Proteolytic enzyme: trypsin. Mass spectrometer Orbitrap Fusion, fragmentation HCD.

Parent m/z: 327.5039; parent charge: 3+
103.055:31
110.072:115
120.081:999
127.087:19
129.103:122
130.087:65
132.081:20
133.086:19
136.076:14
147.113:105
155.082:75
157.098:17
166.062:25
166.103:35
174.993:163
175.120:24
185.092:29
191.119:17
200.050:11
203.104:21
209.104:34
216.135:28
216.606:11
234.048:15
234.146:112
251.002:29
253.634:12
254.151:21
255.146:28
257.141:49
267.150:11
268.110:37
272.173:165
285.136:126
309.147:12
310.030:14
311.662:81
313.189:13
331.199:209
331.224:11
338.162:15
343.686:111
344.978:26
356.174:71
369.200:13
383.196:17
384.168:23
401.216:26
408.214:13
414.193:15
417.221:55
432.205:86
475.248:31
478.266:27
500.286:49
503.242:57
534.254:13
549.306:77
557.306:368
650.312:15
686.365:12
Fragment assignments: 147.113 is y1, 234.146 is y2, 331.199 is y3, 166.103 is y3^2, 478.266 is y4, 549.306 is y5, 686.365 is y6, 343.686 is y6^2, 417.221 is y7^2, 432.205 is b3, 216.606 is b3^2, 503.242 is b4, 650.312 is b5, 129.103 is y1-H2O, 130.087 is y1-NH3, 216.135 is y2-H2O, 313.189 is y3-H2O, 157.098 is y3-H2O^2, 408.214 is y7-H2O^2, 414.193 is b3-H2O, 267.150 is a2, 475.248 is a4, 185.092 is internal PS, 209.104 is internal HA, 257.141 is internal FH-CO, 285.136 is internal FH, 356.174 is internal FHA, 110.072 is imm(H), 120.081 is imm(F)
Match: FFHAFPSK (high)
Molecular formula: C50H65N11O10; Calculated monoisotopic mass: 979.4916 Da; Precursor error: -1.7 ppm; Intensity explained: 65%; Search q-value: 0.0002; Observed mass: 979.490 Da; Order taken from the database: none